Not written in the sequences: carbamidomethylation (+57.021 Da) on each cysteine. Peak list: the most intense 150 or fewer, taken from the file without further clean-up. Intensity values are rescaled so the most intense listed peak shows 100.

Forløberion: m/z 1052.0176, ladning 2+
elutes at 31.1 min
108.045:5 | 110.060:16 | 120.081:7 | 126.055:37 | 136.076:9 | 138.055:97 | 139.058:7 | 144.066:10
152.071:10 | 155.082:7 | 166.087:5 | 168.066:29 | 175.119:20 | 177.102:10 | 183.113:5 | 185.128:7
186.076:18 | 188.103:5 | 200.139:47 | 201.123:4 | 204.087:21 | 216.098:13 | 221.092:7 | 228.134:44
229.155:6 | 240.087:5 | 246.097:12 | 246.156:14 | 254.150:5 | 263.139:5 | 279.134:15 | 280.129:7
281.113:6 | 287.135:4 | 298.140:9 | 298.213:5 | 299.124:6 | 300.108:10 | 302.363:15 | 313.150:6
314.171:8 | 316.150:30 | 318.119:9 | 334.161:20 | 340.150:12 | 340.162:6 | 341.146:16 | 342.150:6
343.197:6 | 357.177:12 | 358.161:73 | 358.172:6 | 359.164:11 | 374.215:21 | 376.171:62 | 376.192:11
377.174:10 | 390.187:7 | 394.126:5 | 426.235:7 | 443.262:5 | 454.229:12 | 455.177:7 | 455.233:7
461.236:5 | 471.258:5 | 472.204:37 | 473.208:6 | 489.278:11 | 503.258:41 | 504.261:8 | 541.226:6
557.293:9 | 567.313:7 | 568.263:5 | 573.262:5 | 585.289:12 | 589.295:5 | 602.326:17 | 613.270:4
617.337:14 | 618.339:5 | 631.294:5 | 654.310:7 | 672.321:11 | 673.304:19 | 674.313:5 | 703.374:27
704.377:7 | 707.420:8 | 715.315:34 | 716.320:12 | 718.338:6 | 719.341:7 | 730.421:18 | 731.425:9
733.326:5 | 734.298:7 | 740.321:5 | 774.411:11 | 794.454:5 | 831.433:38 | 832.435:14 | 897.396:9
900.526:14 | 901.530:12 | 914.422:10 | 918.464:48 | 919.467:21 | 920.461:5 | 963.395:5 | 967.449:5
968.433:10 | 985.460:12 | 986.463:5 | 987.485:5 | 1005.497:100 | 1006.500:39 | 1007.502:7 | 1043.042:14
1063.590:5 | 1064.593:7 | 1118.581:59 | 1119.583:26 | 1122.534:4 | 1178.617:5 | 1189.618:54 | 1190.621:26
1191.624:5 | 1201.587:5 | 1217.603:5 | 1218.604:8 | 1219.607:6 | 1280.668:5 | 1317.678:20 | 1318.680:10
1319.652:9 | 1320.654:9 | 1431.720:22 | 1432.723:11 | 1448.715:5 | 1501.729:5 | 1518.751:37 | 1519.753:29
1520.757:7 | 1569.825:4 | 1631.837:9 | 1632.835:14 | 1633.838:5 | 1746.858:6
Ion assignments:
175.119 → y1 +R
246.156 → y2 +A
374.215 → y3 +Q
503.258 → y4 +E
602.326 → y5 +V
703.374 → y6 +T
774.411 → y7 +A
831.433 → y8 +G
918.464 → y9 +S
1005.497 → y10 +S
1118.581 → y11 +L
1189.618 → y12 +A
1317.678 → y13 +Q
1431.720 → y14 +N
1518.751 → y15 +S
1631.837 → y16 +L
1746.858 → y17 +D
228.134 → b2 +NI
357.177 → b3 +E
472.204 → b4 +D
585.289 → b5 +L
672.321 → b6 +S
914.422 → b8 +NQ
985.460 → b9 +A
987.485 → y10-H2O
340.150 → b3-NH3
455.177 → b4-NH3
568.263 → b5-NH3
654.310 → b6-H2O
897.396 → b8-NH3
967.449 → b9-H2O
968.433 → b9-NH3
200.139 → a2
557.293 → a5
183.113 → int(LS-H2O)
185.128 → int(AL)
201.123 → int(LS)
216.098 → int(SGA)
298.140 → int(DLS-H2O)
316.150 → int(DLS)
358.161 → int(IED)
359.164 → int(IED) isotope
473.208 → b4 isotope
504.261 → y4 isotope
704.377 → y6 isotope
832.435 → y8 isotope
919.467 → y9 isotope
986.463 → b9 isotope
1006.500 → y10 isotope
1007.502 → y10 2nd isotope
1119.583 → y11 isotope
1190.621 → y12 isotope
1191.624 → y12 2nd isotope
1318.680 → y13 isotope
1432.723 → y14 isotope
1519.753 → y15 isotope
1520.757 → y15 2nd isotope
1632.835 → y16 isotope
1633.838 → y16 2nd isotope
Peptide call: NIEDLSNQALSSGATVEQAR
Conf.: very strong
Molecular formula: C85H143N27O35 | Calculated mass: 2102.0240 Da | Intensity explained: 56% | Backbone bonds with an ion: 18 of 19 | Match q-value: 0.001 | Protein match: Elongation factor Ts (tsf, Q5ZUS9) | Residues: 109-128 | Neutral mass: 2102.021 Da | Residues the ladder does not order: N1-I2

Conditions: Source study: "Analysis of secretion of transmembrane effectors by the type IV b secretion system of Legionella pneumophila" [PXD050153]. The biological material was derived from Legionella pneumophila. Proteolysis: trypsin. Mass spectrometer: Q Exactive. Fragmentation method: HCD.